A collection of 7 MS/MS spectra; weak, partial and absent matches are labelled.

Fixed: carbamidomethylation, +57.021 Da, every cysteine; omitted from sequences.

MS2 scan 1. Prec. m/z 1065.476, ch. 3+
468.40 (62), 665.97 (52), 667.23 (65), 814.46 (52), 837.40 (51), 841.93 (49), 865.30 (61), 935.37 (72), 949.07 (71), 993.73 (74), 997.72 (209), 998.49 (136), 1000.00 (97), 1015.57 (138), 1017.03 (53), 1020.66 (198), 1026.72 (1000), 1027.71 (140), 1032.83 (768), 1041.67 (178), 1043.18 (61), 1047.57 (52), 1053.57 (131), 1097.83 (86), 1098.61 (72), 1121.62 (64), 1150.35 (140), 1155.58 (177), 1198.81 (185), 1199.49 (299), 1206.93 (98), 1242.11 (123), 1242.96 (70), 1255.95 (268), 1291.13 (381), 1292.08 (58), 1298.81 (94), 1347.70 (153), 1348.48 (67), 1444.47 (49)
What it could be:
* EVGDVIALSDISPS(ph)GAADHSQEPS(ph)PVGSRR isolated at M+1 (confidence 0.35)
* EVGDVIALSDISPSGAADHS(ph)QEPS(ph)PVGSRR isolated at M+1 (confidence 0.35)
* EVGDVIALSDISPS(ph)GAADHSQEPSPVGS(ph)RR isolated at M+1 (confidence 0.05)
* EVGDVIALSDISPSGAADHSQEPS(ph)PVGS(ph)RR isolated at M+1 (confidence 0.05)
* other (confidence 0.20)
Labelled peaks (best match):
468.40 → y8 2+
935.37 → y8
997.72 → y18 2+
1032.83 → parent-H3PO4 3+
1041.67 → y19 2+
1047.57 → y9-NH3
1097.83 → y20 2+
1150.35 → y22-H3PO4 2+
1155.58 → y21 2+
1198.81 → y22 2+
1206.93 → y23-H3PO4 2+
1242.11 → y24-H3PO4 2+
1255.95 → y23 2+
1291.13 → y24 2+
1298.81 → y25-H3PO4 2+
1347.70 → y25 2+

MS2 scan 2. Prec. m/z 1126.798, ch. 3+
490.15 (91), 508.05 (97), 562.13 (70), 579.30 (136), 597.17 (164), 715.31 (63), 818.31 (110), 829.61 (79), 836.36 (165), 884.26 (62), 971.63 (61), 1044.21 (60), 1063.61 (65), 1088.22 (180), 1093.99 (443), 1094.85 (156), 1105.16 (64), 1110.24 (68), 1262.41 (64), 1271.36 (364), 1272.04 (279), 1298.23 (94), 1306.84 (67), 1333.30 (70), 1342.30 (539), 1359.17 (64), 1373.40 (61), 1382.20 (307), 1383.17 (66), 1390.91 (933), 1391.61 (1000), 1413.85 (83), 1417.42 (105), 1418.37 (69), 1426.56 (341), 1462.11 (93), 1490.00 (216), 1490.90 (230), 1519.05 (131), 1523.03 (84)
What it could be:
* GGPEGGAAPAAPCAAGSGPADTEM(ox)EEVFDHGS(ph)PGK isolated at M+1 (confidence 0.50)
* GGPEGGAAPAAPCAAGSGPADT(ph)EMEEVFDHGSP(ox)GK isolated at M+1 (confidence 0.30)
* other (confidence 0.20)
Labelled peaks (best match):
508.05 → y5-NH3 or b7-H2O
579.30 → b8-H2O
597.17 → b8
818.31 → b11-H2O
836.36 → b11
971.63 → y17 2+
1093.99 → parent-H3PO4 3+
1262.41 → y24-H2O 2+
1271.36 → y24 2+
1298.23 → y25-H2O 2+
1306.84 → y25 2+
1342.30 → y27-H3PO4 2+ or y26 2+
1382.20 → y27-H2O 2+
1390.91 → y27 2+
1426.56 → y28 2+
1462.11 → y29 2+
1490.00 → b32-H3PO4 2+
1490.90 → y30 2+
1519.05 → y31 2+

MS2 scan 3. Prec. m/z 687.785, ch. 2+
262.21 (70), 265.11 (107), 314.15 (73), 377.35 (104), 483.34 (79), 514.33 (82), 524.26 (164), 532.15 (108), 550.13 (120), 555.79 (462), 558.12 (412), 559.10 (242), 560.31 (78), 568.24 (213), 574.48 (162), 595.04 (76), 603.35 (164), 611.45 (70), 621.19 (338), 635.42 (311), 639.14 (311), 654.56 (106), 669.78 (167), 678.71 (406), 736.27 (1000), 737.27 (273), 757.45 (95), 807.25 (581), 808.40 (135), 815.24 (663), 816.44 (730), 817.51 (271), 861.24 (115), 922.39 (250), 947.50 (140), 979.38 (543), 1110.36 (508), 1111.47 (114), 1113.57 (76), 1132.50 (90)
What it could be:
* YTMGDAPDFDRS (confidence 0.99)
Labelled peaks:
262.21 → y2
265.11 → b2
377.35 → y3
524.26 → y4
550.13 → b5-H2O
555.79 → y10 2+
568.24 → b5
621.19 → b6-H2O or y5-H2O
635.42 → b11 2+
639.14 → y5 or b6
678.71 → parent-H2O 2+
736.27 → y6
737.27 → y6 iso1
807.25 → y7
808.40 → y7 iso1
922.39 → y8
979.38 → y9
1110.36 → y10
1111.47 → y10 iso1
1113.57 → b10

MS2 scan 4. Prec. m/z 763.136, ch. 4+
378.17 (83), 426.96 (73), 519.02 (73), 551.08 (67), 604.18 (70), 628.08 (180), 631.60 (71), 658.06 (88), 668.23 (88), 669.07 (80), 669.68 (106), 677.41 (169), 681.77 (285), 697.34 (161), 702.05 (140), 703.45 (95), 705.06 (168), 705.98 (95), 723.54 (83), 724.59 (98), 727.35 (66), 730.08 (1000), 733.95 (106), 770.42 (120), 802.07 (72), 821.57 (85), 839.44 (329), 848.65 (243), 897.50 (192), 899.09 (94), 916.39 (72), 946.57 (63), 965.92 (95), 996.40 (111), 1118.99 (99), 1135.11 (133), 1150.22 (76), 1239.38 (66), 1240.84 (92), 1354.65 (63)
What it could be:
* VLELDNVKSEIIPMFSNLASDEQDSVR isolated at M+1 (confidence 0.25)
* other (confidence 0.75)
Labelled peaks:
604.18 → y5
677.41 → b12 2+
839.44 → y15-H2O 2+
848.65 → y15 2+
965.92 → b17 2+
1354.65 → y24 2+

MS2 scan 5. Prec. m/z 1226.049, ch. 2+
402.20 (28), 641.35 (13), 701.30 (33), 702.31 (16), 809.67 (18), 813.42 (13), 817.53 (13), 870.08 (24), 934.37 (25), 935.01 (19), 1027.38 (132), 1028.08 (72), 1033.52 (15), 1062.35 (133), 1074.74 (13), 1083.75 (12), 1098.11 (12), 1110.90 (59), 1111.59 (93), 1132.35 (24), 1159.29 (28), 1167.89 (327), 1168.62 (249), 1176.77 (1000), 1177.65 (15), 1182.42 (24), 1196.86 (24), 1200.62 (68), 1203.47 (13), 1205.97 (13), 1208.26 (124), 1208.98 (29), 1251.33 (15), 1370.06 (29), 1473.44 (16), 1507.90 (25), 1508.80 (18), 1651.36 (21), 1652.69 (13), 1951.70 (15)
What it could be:
* N(deam)DS(ph)GEENVPLDLTREPSDNLR (confidence 0.45)
* NDS(ph)GEEN(deam)VPLDLTREPSDNLR (confidence 0.25)
* NDS(ph)GEENVPLDLTREPSDNLR isolated at M+1 (confidence 0.15)
Labelled peaks (best match):
402.20 → y3
701.30 → y6
702.31 → y6 iso1
870.08 → y15 2+
934.37 → y16 2+
1027.38 → y18 2+
1062.35 → y19-H3PO4 2+
1110.90 → y19 2+
1168.62 → y20 2+
1176.77 → parent-H3PO4 2+
1182.42 → y10-H2O
1200.62 → y10
1251.33 → b11
1507.90 → y13-H2O
1652.69 → b15-H3PO4
1951.70 → b18-H3PO4

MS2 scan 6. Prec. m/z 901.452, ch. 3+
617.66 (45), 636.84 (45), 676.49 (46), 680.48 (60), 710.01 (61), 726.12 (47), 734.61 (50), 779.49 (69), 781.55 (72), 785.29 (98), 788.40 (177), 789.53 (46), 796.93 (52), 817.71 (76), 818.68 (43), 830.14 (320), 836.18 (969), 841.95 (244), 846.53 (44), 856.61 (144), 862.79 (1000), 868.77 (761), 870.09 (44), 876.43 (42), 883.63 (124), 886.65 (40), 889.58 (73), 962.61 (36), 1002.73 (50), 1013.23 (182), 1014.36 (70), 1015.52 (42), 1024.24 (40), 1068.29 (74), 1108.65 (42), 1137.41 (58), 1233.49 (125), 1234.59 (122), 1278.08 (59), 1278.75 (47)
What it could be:
* S(ph)QSSS(ph)QFRSQGKPIELTPLPLLK isolated at M+1 (confidence 0.05)
* S(ph)QS(ph)SSQFRSQGKPIELTPLPLLK isolated at M+1 (confidence 0.05)
* S(ph)QSS(ph)SQFRSQGKPIELTPLPLLK isolated at M+1 (confidence 0.05)
* S(ph)QSSSQFRS(ph)QGKPIELTPLPLLK isolated at M+1 (confidence 0.05)
* other (confidence 0.80)
Labelled peaks (best match):
617.66 → y11 2+
680.48 → y6
710.01 → y13 2+
781.55 → y7
817.71 → y15 2+
868.77 → parent-H3PO4 3+
962.61 → b17-H3PO4 2+
1068.29 → b8
1137.41 → b9-H2O
1233.49 → y11
1234.59 → y11 iso1
1278.08 → b22 2+

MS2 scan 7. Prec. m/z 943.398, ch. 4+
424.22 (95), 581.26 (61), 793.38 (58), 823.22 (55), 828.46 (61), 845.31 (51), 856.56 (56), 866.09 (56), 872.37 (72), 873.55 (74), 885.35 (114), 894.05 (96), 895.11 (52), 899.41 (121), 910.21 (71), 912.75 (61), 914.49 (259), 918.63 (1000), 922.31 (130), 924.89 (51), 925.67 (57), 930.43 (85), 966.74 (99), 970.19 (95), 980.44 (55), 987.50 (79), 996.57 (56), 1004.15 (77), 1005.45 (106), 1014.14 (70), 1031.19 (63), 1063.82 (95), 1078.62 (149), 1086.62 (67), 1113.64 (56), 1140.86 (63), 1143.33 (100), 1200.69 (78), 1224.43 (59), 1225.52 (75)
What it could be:
* NHT(ph)PMVINS(ph)DTDEEEEEEEEEVSAALTLAHLK isolated at M+1 (confidence 0.45)
* NHT(ph)PMVINSDT(ph)DEEEEEEEEEVSAALTLAHLK isolated at M+1 (confidence 0.15)
* NHTPMVINS(ph)DT(ph)DEEEEEEEEEVSAALTLAHLK isolated at M+1 (confidence 0.15)
* other (confidence 0.25)
Labelled peaks (best match):
581.26 → y5
823.22 → b14-H3PO4 2+
872.37 → b14 2+
873.55 → b7
885.35 → y16 2+
918.63 → parent-H3PO4 4+
966.74 → y25 3+
987.50 → b8
1005.45 → y18-NH3 2+ or y18-H2O 2+
1014.14 → y18 2+
1078.62 → y19 2+
1143.33 → y20 2+
1200.69 → y21 2+

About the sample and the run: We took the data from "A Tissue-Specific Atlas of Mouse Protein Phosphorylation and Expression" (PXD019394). The specimen is from Mus musculus. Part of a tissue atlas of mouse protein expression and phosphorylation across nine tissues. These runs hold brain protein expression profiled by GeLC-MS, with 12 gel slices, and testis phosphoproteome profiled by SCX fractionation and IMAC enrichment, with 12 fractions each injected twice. Proteins were digested with trypsin. Instrument: LTQ Orbitrap, CID. MS2 resolution: low (0.5 m/z tolerance).